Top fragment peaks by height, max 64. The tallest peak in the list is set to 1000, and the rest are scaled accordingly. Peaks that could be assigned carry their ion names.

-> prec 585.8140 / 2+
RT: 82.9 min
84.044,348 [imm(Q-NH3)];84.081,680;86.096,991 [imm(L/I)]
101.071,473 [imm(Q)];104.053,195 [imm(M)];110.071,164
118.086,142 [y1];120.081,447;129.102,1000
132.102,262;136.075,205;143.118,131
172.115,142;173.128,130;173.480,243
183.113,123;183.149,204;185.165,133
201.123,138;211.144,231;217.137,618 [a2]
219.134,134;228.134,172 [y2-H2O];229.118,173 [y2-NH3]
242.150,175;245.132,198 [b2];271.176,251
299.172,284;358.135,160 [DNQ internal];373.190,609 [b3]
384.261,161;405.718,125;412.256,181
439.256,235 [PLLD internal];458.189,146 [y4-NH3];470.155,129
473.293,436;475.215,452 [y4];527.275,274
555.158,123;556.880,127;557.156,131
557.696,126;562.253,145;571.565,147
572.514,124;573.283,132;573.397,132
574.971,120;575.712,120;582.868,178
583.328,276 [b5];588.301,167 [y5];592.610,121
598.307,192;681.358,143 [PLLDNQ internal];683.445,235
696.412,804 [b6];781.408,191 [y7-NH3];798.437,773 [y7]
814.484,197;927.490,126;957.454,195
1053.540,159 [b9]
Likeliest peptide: MLQPLLDNQV
Est. probability: 0.99
Could also be: none in contention
PTMs: none
Calculated monoisotopic mass: 1169.6114 Da
Intensity explained: 45%
Bond coverage: 5 of 9
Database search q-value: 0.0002
Neutral mass: 1169.613 Da
Order not shown by the fragments: M1-L2, P4-L5, D7-Q9

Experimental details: Sample: Homo sapiens. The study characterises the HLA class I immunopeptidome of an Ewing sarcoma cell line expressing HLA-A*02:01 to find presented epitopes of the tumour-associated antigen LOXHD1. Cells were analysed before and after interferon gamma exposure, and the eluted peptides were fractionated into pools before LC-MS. Experimental condition: run type: fraction series; strain: SK-N-MC expressing HLA-A*02:01; material: cells; health: Ewing sarcoma; treatment: interferon gamma; dose: 100 IU/mL; time: 24 h; extract: HLA class I peptides (bb7.2 immunoprecipitation); fraction: 3. Protease: none. Measured on Orbitrap Fusion (HCD).